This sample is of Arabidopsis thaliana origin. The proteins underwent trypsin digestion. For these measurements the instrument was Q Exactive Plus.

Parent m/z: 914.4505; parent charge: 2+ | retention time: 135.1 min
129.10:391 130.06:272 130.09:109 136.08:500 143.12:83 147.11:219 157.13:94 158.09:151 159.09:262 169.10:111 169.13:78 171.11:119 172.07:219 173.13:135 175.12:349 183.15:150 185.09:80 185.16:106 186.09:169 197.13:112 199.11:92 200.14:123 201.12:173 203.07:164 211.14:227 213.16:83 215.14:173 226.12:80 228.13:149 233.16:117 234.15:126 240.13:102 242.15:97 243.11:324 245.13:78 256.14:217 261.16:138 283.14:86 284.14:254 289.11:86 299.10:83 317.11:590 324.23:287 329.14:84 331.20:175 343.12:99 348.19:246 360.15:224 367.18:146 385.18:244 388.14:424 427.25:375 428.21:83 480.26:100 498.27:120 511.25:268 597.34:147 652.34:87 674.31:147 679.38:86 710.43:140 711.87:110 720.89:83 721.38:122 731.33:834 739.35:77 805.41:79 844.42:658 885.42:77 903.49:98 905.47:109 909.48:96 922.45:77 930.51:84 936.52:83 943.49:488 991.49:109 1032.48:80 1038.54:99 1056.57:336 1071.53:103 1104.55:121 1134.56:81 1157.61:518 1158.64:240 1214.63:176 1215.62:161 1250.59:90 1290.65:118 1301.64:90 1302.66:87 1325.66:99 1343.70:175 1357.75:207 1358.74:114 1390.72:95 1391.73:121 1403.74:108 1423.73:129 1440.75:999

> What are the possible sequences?
#1 SDNAPWTLVLGYYNSK 99%

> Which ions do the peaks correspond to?
147.11 is y1, 234.15 is y2, 348.19 is y3, 511.25 is y4, 674.31 is y5, 731.33 is y6, 844.42 is y7, 943.49 is y8, 1056.57 is y9, 1157.61 is y10, 1343.70 is y11, 1440.75 is y12, 720.89 is y12^2, 203.07 is b2, 317.11 is b3, 388.14 is b4, 129.10 is y1-H2O, 130.09 is y1-NH3, 1423.73 is y12-NH3, 711.87 is y12-H2O^2, 299.10 is b3-H2O, 289.11 is a3, 360.15 is a4, 143.12 is internal LG-CO, 158.09 is internal NA-CO, 169.10 is internal AP, 171.11 is internal LG, 185.16 is internal LV-CO, 186.09 is internal NA, 197.13 is internal TL-H2O, 213.16 is internal LV, 215.14 is internal TL, 256.14 is internal PW-CO, 283.14 is internal NAP, 284.14 is internal PW, 367.18 is internal PWT-H2O, 385.18 is internal PWT, 498.27 is internal PWTL, 597.34 is internal PWTLV, 710.43 is internal PWTLVL, 136.08 is Imm-Y, 159.09 is Imm-W, 721.38 is y12^2+i

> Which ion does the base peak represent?
Identity of m/z 1440.75: y12 - the last 12 residues (PWTLVLGYYNSK), charge 1+.

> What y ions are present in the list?
y1, y2, y3, y4, y5, y6, y7, y8, y9, y10, y11 and y12.

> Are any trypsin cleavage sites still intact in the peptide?
None present.

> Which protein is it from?
Autophagy-related protein 2 (ATG2, F8S296), residues 1508 to 1523; number of other genes with the same peptide: 3.